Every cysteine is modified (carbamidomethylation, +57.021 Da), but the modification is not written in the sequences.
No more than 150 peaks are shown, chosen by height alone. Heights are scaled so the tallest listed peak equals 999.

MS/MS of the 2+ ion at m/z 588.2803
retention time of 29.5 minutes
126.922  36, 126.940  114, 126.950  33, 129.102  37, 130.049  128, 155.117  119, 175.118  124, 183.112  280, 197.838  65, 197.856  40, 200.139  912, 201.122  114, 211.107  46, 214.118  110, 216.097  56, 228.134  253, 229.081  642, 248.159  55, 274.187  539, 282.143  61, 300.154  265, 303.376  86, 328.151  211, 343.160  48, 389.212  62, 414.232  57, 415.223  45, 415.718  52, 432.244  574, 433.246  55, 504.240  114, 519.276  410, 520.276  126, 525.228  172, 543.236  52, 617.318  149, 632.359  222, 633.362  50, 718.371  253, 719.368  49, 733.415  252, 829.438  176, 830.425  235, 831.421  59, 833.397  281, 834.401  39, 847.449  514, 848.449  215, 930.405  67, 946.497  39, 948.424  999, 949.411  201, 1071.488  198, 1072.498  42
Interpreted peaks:
- 175.12: y1
- 274.19: y2
- 389.21: y3
- 504.24: y4
- 617.32: y5
- 718.37: y6
- 833.40: y7
- 948.42: y8
- 228.13: b2
- 343.16: b3
- 930.41: y8-18
- 211.11: b2-17
- 200.14: a2
- 719.37: y6 isotope
- 834.40: y7 isotope
Proposed peptides:
#1 NLDDTIDDVR (confidence 0.99)
Chemical formula: C47H78N14O21 | Theoretical neutral mass: 1174.5466 Da | Error: -0.5 ppm | Explained intensity: 39% | Backbone bonds with an ion: 8 of 9 | Protein match: Polyadenylate-binding protein 4 (PABPC4, A0A2B4RIA2) | Species: Stylophora pistillata | Observed mass: 1174.546 Da

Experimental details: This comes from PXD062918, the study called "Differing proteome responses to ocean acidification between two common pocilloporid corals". Organism: Stylophora pistillata. Recorded for this sample: material: whole body tissue; treatment: seawater pCO2 ~940 ppm; time: 62 days; medium: seawater at 28 C; method: Q Exactive HF, label-free. Protein cleavage by trypsin. MS2 fragmentation method: HCD.